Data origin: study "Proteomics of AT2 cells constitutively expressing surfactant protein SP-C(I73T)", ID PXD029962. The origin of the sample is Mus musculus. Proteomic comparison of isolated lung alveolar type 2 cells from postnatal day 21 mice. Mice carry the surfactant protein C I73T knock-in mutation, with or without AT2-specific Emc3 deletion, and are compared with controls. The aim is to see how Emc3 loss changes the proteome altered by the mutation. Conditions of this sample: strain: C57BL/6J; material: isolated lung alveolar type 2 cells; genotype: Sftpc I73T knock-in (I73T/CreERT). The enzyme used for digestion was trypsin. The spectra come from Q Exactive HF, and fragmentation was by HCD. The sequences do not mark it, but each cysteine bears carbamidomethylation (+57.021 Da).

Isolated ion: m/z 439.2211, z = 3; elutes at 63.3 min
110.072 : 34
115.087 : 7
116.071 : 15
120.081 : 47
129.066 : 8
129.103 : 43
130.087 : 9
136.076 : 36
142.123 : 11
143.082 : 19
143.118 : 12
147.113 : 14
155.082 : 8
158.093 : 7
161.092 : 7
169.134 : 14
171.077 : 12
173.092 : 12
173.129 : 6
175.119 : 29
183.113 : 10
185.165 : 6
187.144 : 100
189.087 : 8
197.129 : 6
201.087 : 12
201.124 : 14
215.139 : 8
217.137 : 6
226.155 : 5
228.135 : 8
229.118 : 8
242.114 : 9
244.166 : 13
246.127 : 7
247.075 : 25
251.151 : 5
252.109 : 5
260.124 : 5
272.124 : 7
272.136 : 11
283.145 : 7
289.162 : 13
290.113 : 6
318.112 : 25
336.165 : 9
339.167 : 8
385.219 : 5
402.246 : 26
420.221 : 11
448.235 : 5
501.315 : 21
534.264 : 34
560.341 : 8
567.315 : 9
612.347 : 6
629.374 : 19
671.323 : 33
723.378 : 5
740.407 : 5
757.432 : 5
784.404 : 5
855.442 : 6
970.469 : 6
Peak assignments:
* 187.144 = a2
* 534.264 = y5
* 110.072 = imm(H)
* 671.323 = y6
* 318.112 = internal-MDA
* 420.221 = y4
* 336.165 = y6²⁺
* 215.139 = b2
* 197.129 = b2-H2O
* 855.442 = y8
* 970.469 = y9
* 784.404 = y7
Proposed peptide: TIMDALHNASRS (very strong, 99%)
Modified residues: none
Calculated mass: 1314.6350 Da
Precursor error: +4.9 ppm
Explained intensity: 31%
Bonds covered: 7 of 11
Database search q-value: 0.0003
Protein's organism: Mus musculus
Order taken from the database: T1-I2, A9-S12